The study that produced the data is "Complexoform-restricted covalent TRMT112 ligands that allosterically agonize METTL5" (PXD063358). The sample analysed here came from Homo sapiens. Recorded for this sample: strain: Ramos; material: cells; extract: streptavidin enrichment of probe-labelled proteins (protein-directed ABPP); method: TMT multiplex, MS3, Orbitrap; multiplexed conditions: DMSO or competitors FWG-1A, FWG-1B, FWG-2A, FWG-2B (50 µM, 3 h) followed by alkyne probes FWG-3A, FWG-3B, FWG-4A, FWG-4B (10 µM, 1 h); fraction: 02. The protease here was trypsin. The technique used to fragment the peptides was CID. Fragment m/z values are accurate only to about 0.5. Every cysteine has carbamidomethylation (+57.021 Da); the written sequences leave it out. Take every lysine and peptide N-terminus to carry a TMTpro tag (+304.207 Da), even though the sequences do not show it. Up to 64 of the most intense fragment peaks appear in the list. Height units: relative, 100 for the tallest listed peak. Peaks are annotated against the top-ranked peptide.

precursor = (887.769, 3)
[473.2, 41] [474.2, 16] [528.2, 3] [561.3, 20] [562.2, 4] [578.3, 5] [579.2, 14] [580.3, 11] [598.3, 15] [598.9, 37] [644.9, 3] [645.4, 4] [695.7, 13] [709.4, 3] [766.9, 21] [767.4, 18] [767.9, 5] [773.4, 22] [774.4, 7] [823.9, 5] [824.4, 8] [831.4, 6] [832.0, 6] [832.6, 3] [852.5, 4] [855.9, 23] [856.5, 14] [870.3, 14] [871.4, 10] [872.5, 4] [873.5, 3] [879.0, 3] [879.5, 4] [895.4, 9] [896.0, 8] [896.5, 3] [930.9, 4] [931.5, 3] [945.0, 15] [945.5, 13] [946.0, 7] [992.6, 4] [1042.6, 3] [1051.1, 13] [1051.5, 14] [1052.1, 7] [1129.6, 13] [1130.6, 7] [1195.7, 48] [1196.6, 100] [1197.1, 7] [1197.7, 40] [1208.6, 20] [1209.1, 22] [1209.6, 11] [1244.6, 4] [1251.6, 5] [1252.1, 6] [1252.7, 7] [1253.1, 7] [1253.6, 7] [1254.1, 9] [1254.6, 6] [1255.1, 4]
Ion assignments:
m/z 561.3: y5
m/z 773.4: y7 +PD
m/z 1129.6: y10 +EQV
m/z 1244.6: y11 +D
m/z 695.7: y19+++
m/z 578.3: b3 +SGE
m/z 644.9: b10++
m/z 709.4: b11++ +E
m/z 766.9: b12++ +D
m/z 895.4: b14++ +EQ
m/z 945.0: b15++ +V
m/z 1051.1: b17++ +PD
m/z 1208.6: b20++ +SID
m/z 562.2: y5 isotope
m/z 774.4: y7 isotope
m/z 1130.6: y10 isotope
Proposed sequence: SGERPVTAGEEDEQVPDSIDAR (confident)
Modified residues: only the fixed ones
Elemental formula: C103[13C]7H178N30[15N]2O44
Calculated monoisotopic mass: 2660.2850 Da
Explained intensity: 22%
Bonds covered: 8 of 21
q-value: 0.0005
Protein: Cytosolic iron-sulfur assembly component 2B (CIAO2B, Q9Y3D0)
Location: 23-44
Taxon: Homo sapiens